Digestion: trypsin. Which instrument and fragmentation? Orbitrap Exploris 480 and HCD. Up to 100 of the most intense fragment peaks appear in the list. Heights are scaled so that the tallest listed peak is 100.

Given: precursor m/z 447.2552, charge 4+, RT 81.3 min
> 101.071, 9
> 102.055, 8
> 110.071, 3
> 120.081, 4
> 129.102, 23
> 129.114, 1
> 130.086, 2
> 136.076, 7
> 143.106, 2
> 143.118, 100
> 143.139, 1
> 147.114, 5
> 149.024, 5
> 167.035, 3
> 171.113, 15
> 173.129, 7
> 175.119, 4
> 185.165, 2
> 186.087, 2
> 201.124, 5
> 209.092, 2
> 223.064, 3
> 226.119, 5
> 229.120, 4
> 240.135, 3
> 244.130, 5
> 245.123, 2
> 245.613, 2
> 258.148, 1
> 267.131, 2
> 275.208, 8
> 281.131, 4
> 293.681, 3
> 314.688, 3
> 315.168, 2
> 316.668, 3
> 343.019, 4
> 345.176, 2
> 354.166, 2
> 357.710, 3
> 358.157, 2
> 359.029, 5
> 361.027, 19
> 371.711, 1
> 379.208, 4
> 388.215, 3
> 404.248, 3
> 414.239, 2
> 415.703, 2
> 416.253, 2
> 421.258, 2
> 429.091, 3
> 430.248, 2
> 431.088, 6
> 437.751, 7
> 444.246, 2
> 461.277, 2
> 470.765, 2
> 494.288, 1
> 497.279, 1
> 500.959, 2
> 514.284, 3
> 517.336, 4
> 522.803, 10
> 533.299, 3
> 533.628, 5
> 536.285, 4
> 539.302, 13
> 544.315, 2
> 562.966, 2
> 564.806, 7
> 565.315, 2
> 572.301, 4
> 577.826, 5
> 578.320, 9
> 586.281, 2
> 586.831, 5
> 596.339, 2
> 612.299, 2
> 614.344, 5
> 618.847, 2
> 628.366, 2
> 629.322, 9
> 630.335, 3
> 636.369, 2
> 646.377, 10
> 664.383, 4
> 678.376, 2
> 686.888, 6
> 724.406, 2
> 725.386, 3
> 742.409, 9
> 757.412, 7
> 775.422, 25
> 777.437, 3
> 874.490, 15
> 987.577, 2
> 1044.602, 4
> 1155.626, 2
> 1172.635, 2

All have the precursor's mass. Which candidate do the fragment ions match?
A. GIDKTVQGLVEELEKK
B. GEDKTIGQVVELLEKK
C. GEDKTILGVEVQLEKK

A. b and y ions with a match: 25 for A, 5 for B and 6 for C.

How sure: confident, 99%
Fragment matches: 147.114 (y1 +K) | 275.208 (y2 +K) | 404.248 (y3 +E) | 517.336 (y4 +L) | 646.377 (y5 +E) | 775.422 (y6 +E) | 388.215 (y6²⁺) | 874.490 (y7 +V) | 437.751 (y7²⁺) | 987.577 (y8 +L) | 494.288 (y8²⁺) | 1044.602 (y9 +G) | 522.803 (y9²⁺) | 1172.635 (y10 +Q) | 586.831 (y10²⁺) | 636.369 (y11²⁺ +V) | 686.888 (y12²⁺ +T) | 500.959 (y13³⁺ +K) | 539.302 (y14³⁺ +D) | 171.113 (b2 +GI) | 414.239 (b4 +DK) | 258.148 (b5²⁺ +T) | 614.344 (b6 +V) | 742.409 (b7 +Q) | 371.711 (b7²⁺) | 129.102 (y1-H2O) | 130.086 (y1-NH3) | 628.366 (y5-H2O) | 314.688 (y5-H2O²⁺) | 757.412 (y6-H2O) | 379.208 (y6-H2O²⁺) | 514.284 (y9-NH3²⁺) | 1155.626 (y10-NH3) | 577.826 (y10-H2O²⁺) | 578.320 (y10-NH3²⁺) | 678.376 (y12-NH3²⁺) | 497.279 (b5-H2O) | 596.339 (b6-H2O) | 724.406 (b7-H2O) | 725.386 (b7-NH3) | 143.118 (a2) | 173.129 (internal TV-CO) | 186.087 (internal QG) | 201.124 (internal TV) | 229.120 (internal ID) | 244.130 (internal DK) | 345.176 (internal DKT) | 444.246 (internal DKTV) | 101.071 (Imm-Q) | 102.055 (Imm-E)